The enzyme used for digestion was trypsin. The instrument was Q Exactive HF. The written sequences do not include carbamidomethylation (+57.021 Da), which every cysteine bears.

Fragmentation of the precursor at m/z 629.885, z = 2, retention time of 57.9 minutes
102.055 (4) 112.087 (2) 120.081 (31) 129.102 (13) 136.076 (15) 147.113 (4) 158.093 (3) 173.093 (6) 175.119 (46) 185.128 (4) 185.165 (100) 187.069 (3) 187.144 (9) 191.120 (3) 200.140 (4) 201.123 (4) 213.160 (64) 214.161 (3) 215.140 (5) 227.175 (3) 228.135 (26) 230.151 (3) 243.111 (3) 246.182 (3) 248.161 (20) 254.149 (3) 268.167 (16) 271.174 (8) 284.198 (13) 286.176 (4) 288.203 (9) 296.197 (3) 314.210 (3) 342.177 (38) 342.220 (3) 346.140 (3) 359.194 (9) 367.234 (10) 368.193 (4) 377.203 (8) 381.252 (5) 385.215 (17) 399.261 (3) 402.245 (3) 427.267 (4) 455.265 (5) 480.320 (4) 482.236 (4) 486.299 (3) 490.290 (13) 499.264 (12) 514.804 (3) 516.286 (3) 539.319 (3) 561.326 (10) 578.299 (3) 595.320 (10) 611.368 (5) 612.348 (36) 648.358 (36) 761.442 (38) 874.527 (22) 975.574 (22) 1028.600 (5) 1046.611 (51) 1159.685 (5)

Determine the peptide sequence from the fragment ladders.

Precursor at m/z 629.885 and 2+, hence neutral mass 1257.755 Da.

For the y series, read from the C-terminus and start from water plus a proton (19.018):
y1 147.113: +128.095 = K
y2 248.161: +101.048 = T
y3 377.203: +129.042 = E
y4 490.290: +113.087 = L/I
y5 561.326: +71.036 = A
y6 648.358: +87.032 = S
y7 761.442: +113.084 = L/I
y8 874.527: +113.085 = L/I
y9 975.574: +101.047 = T
y10 1046.611: +71.037 = A
From the final y ion to the full peptide (MH+): 212.15 = perhaps L/I + V (order unknown)

b ladder as read from the N-terminus, with a proton (1.007) as the base:
b2 213.160: +212.153 = perhaps L/I + V (order unknown)
b3 284.198: +71.038 = A

So far the sequence reads [212.153]ATLLSALETK, with masses in place of the unread parts. I and L are not distinguished.

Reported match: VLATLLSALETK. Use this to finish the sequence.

Gap 212.153 -> VL (212.152)
Whole peptide: calculated 1257.754 Da, measured 1257.755.

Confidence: 0.99
Labelled peaks: 185.165 is a2, 213.160 is b2, 1046.611 is y10, 761.442 is y7, 648.358 is y6, 874.527 is y8, 975.574 is y9, 248.161 is y2, 268.167 is internal-LAT-18, 284.198 is b3, 490.290 is y4, 129.102 is y1-18, 561.326 is y5, 367.234 is b4-18, 187.144 is internal-TL-28, 359.194 is y3-18, 377.203 is y3, 173.093 is internal-AT, 1028.600 is y10-18, 215.140 is internal-TL, 480.320 is b5-18, 185.128 is internal-LA, 147.113 is y1, 102.055 is imm E, 201.123 is internal-LS, 286.176 is internal-LAT, 399.261 is internal-LATL, 227.175 is internal-LL, 514.804 is y10-18^2, 296.197 is internal-LLS-18, 230.151 is y2-18, 314.210 is internal-LLS